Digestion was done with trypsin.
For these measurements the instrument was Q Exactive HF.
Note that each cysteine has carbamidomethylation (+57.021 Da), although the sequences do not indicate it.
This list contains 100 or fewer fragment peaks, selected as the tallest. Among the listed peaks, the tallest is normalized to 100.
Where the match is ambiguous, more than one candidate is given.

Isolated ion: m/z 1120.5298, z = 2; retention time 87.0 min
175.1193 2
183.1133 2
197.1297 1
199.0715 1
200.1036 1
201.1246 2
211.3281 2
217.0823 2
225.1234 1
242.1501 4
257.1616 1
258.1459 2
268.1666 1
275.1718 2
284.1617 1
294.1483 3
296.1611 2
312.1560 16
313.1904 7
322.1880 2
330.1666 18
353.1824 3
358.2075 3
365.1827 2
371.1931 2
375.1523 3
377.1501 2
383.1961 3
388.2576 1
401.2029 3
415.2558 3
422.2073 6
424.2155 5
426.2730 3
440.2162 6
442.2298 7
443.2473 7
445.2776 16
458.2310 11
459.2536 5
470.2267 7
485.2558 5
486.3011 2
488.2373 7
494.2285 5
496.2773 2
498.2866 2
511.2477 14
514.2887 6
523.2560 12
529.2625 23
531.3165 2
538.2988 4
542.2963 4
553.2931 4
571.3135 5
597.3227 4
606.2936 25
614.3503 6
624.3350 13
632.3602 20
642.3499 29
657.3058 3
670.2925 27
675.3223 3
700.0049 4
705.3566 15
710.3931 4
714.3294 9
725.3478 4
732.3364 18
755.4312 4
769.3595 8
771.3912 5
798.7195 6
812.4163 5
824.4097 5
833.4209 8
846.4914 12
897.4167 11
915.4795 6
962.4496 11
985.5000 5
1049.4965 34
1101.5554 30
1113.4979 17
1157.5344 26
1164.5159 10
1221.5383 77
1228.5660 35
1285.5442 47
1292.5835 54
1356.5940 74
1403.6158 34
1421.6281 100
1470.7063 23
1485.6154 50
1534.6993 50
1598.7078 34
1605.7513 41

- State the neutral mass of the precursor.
  Take the m/z, subtract 1.00728, multiply what remains by 2, and you get 2239.045 Da.

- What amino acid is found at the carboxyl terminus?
  That is lysine (K).

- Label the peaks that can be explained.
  [(183.1133, "b2-H2O"), (201.1246, "b2"), (294.1483, "y2"), (312.1560, "b3-H2O"), (313.1904, "int. IQA"), (330.1666, "b3"), (353.1824, "int. EIQ-H2O"), (358.2075, "y4-CH4SO"), (365.1827, "y3"), (371.1931, "int. EIQ"), (377.1501, "int. M[Oxidation]TGA"), (415.2558, "a4"), (422.2073, "y4"), (426.2730, "int. IQAI"), (442.2298, "int. EIQA"), (443.2473, "b4"), (459.2536, "y5-CH4SO"), (523.2560, "y5"), (553.2931, "b5-H2O"), (571.3135, "b5"), (606.2936, "y6-CH4SO"), (614.3503, "a6"), (624.3350, "b6-H2O"), (642.3499, "b6"), (670.2925, "y6"), (705.3566, "y7-CH4SO"), (755.4312, "b7"), (769.3595, "y7"), (833.4209, "y8-CH4SO"), (897.4167, "y8"), (1049.4965, "y10-CH4SO"), (1113.4979, "y10"), (1164.5159, "y11-CH4SO"), (1221.5383, "y12-CH4SO"), (1285.5442, "y12"), (1292.5835, "y13-CH4SO"), (1356.5940, "y13"), (1421.6281, "y14-CH4SO"), (1485.6154, "y14"), (1534.6993, "y15-CH4SO"), (1598.7078, "y15"), (1605.7513, "y16-CH4SO")]

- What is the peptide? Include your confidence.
  1. LSEIQAIEAGDSEQVM[Oxidation]TGAM[Oxidation]K (0.99)

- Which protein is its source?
  proline--tRNA ligase (TGVEG_219850, A0A125YZ49, Toxoplasma gondii), residues 776 to 796 (not unique: other genes encoding it, 1).